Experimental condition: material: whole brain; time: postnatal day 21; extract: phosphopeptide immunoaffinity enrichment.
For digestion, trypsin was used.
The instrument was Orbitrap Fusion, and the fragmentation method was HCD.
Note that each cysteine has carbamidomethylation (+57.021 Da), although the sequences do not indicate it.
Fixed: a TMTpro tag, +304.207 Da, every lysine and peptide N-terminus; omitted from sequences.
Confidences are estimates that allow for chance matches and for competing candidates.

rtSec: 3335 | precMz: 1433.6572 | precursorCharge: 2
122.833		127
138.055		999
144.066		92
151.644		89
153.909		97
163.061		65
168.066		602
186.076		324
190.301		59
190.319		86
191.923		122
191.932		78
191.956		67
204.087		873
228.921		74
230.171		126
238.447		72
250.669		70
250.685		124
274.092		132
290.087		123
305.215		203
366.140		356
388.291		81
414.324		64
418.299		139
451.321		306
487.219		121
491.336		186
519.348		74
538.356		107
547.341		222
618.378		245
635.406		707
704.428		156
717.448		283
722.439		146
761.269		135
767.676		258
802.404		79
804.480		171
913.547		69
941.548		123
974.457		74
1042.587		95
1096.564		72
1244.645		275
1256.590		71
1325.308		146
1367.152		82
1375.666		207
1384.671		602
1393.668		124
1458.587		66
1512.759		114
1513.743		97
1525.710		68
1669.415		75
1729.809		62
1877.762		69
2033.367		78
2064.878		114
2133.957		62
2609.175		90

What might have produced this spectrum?
LEAVSHTSDMHCGYGDS(+79.97)PSK, very strong, 99%

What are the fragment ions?
635.406,y3
1384.671,precursor-H3PO4++
451.321,y1
717.448,b4
1244.645,b9
618.378,b3
547.341,b2
305.215,tag ion
804.480,b5
704.428,y4-H3PO4
418.299,b1
941.548,b6
1512.759,b11
538.356,y2
1042.587,b7
802.404,y4
519.348,a2
974.457,y6
1096.564,y8-H3PO4
1256.590,y9-H3PO4
913.547,a6
1729.809,b13

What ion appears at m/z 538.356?
The ion y2 accounts for m/z 538.356: the last 2 residues (SK), charge 1+.

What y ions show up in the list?
y1, y2, y3, y4 and y6.